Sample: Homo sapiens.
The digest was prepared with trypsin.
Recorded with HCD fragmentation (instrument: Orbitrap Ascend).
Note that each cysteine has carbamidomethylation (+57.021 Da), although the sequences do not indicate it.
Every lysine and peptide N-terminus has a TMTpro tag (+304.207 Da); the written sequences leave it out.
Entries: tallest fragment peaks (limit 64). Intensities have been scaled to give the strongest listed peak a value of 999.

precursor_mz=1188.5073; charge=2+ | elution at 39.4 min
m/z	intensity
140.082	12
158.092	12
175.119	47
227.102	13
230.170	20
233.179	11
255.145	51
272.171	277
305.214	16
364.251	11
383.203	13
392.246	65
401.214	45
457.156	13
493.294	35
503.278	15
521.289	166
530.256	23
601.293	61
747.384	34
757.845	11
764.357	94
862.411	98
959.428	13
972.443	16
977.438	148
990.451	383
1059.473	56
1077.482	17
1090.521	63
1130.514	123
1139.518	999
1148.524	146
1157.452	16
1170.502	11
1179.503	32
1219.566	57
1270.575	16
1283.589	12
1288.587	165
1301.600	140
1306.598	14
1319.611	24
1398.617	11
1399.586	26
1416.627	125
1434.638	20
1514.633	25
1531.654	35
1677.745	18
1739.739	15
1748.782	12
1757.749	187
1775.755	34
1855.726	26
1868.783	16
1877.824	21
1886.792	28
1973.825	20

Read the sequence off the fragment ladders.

Neutral precursor mass: 2375.000 Da, from m/z 1188.5073 at charge 2+.

From the C-terminus, the y series, with water plus one proton (19.018) as its origin:
y1 175.119: +156.101 = R
y2 272.171: +97.052 = P
y3 401.214: +129.043 = E
y4 530.256: +129.042 = E
y5 601.293: +71.037 = A
y6 764.357: +163.064 = Y
y8 990.451: +226.094 = a gap that may be E + P (this step gives no order)
y9 1157.452: +167.001 = S(+79.97)
y11 1399.586: +242.134 = a gap that may be E + L/I (this step gives no order)
y? 1855.726: +456.140 = residues left unassigned
From the last y ion to the whole peptide (MH+): 520.28 = a gap that may be D + T, or E + S, after taking off the terminal +304.21 (this step gives no order)

Starting from a proton (1.007), the b series reads from the N-terminus:
b1 392.246: +391.239 = S with the terminal +304.21
b2 521.289: +129.043 = E
b4 747.384: +226.095 = a gap that may be E + P (this step gives no order)
b5 862.411: +115.027 = D
b6 977.438: +115.027 = D
b7 1090.521: +113.083 = L/I
b8 1219.566: +129.045 = E

From these steps alone: SE{226.095}DDLES(+79.97){226.094}YAEEPR. Read L as L or I.

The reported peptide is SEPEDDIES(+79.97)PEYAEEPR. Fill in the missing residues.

The gap of 226.095 is PE, calculated 226.095.
The gap of 226.094 is PE, calculated 226.095.
The peptide's calculated mass is 2375.001 Da.

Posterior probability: 0.99
Fragment assignments: y1-NH3 (158.092); y1 (175.119); int. EP (227.102); y2-NH3 (255.145); y2 (272.171); intact tag (305.214); a1 (364.251); y3-H2O (383.203); b1 (392.246); y3 (401.214); int. PEDD (457.156); a2 (493.294); b2-H2O (503.278); b2 (521.289); y4 (530.256); y5 (601.293); b4 (747.384); y6 (764.357); b5 (862.411); b6-H2O (959.428); y8-H2O (972.443); b6 (977.438); y8 (990.451); y9-H3PO4 (1059.473); b7 (1090.521); precursor-H3PO4(2+) (1139.518); y9 (1157.452); precursor-H2O(2+) (1179.503); b8 (1219.566); b9-H3PO4 (1288.587); y11-H3PO4 (1301.600); y11 (1399.586); y12-H3PO4 (1416.627); y13-H3PO4 (1531.654); b12-H3PO4 (1677.745); b13-H3PO4 (1748.782); y15-H3PO4 (1757.749); y15 (1855.726); b14-H3PO4 (1877.824); y16-H3PO4 (1886.792)